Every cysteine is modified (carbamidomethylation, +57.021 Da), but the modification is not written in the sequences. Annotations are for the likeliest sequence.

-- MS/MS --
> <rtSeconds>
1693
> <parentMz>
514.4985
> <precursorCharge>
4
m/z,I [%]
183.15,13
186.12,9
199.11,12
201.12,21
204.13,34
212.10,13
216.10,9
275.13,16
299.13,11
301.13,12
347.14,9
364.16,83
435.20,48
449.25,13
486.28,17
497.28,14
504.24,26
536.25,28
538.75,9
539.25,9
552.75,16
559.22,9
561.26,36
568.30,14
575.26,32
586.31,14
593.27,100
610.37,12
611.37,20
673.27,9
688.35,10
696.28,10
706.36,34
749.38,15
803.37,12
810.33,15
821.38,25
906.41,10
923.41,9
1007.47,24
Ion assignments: 204.13 y2 +GK, 364.16 y3 +C, 435.20 y4 +A, 536.25 y5 +T, 593.27 y6 +G, 706.36 y7 +L, 821.38 y8 +D, 199.11 b2 +TP, 449.25 b4 +IH, 586.31 b5 +H, 749.38 b6 +Y, 1007.47 b9 +SGN, 504.24 b9^2, 561.26 b10^2 +N, 186.12 y2-H2O, 347.14 y3-NH3, 575.26 y6-H2O, 688.35 y7-H2O, 803.37 y8-H2O, 568.30 b5-H2O, 552.75 b10-NH3^2, 275.13 int HH, 301.13 int HY
Call: TPIHHYSGNNLDLGTACGK (confidence 99%)
PTMs: only the fixed ones; Backbone bonds with an ion: 13 of 18; Protein match: 60S ribosomal protein L30 (LMXM_34_0240, E9B5R2); Position in protein: 67-85

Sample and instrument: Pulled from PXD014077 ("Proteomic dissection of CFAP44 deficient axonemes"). Species: Leishmania mexicana MHOM/GT/2001/U1103. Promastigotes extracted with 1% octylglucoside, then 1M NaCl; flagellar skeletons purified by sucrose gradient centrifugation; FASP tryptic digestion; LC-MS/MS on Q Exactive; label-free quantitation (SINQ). Cleaved with trypsin. Run on Q Exactive, fragmented with HCD.